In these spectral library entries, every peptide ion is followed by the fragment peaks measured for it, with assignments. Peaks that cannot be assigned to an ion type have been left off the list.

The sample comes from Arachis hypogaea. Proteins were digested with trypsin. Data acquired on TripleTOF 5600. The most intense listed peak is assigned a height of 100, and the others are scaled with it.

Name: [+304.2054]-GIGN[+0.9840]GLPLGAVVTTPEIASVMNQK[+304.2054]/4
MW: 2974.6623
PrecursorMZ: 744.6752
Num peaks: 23
199.110 12 int. TP
211.147 9 int. LP
328.154 12 int. TPE
339.205 12 int. PLGA
340.190 18 int. PEI
362.234 17 b1
447.323 5 a2
451.319 42 y1
475.313 6 b2
532.347 7 b3
562.355 5 y2-NH3
579.388 7 y2
647.354 13 b4
676.391 9 y3-NH3
693.421 11 y3
704.390 41 b5
789.482 10 a6
817.477 100 b6
824.450 19 y4
1010.575 5 y6
1027.611 7 b8
1084.648 5 b9
1155.661 5 b10
Reliability: high

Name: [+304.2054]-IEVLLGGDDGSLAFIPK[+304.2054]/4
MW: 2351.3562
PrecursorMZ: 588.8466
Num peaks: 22
173.055 3 int. GD
230.078 4 int. GGD
231.061 2 int. DD
242.079 4 int. DGS-H2O
260.090 3 int. DGS
288.085 3 int. GDD
305.211 12 whole tag
343.164 3 int. LGGD
345.106 6 int. GGDD
390.300 5 a1
418.296 40 b1
451.317 29 y1
519.344 8 a2
547.340 100 b2
548.370 16 y2
618.414 11 a3
646.408 92 b3
661.461 3 y3
731.499 4 a4
759.495 59 b4
872.578 15 b5
929.590 2 b6
Reliability: high

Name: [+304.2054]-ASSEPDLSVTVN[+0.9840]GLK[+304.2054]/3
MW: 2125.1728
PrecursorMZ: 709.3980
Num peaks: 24
173.130 21 int. LS-CO
183.113 5 int. LS-H2O
185.093 6 int. PD-CO
201.124 12 int. LS
213.088 31 int. PD
305.210 13 whole tag
376.245 37 b1
445.264 5 b2-H2O
451.318 38 y1
463.283 8 b2
532.312 8 b3-H2O
550.311 20 b3
621.421 24 y3
661.343 14 b4-H2O
679.359 100 b4
736.454 83 y4
835.524 17 y5
873.425 7 b6-H2O
891.432 77 b6
936.574 10 y6
1004.516 23 b7
1073.552 24 b8-H2O
1091.536 12 b8
1273.657 5 b10-H2O
Reliability: high

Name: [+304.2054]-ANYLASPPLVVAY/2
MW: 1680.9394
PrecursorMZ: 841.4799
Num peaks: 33
136.077 6 Y immonium
143.119 3 int. VA-CO
171.113 7 int. VA
182.081 8 y1
183.149 4 int. PL-CO
195.113 3 int. PP
199.145 3 int. VV
211.145 6 int. PL
253.121 6 y2
305.213 3 whole tag
308.199 26 int. PPL
310.212 4 int. PLV
376.248 8 b1
395.227 5 int. SPPL
407.267 23 int. PPLV
490.291 12 b2
506.337 8 int. PPLVV
577.374 3 int. PPLVVA
625.359 8 a3
653.358 24 b3
758.445 8 y7
766.438 6 b4
837.478 37 b5
906.498 65 b6-H2O
907.476 8 b6-NH3
924.512 100 b6
1003.554 15 b7-H2O
1004.522 3 b7-NH3
1021.552 6 b7
1118.613 14 b8
1231.704 7 b9
1330.774 13 b10
1429.846 4 b11
Reliability: high

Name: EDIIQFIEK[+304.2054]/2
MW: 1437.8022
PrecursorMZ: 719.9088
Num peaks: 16
227.070 17 b2-H2O
245.080 100 b2
340.156 31 b3-H2O
358.157 60 b3
389.216 19 int. IQF
451.313 70 y1
471.242 22 b4
562.337 28 y2-H2O
580.362 93 y2
599.299 17 b5
693.445 34 y3
728.371 21 b6-H2O
746.367 26 b6
840.503 50 y4
951.549 32 y5-NH3
968.558 26 y5
Reliability: high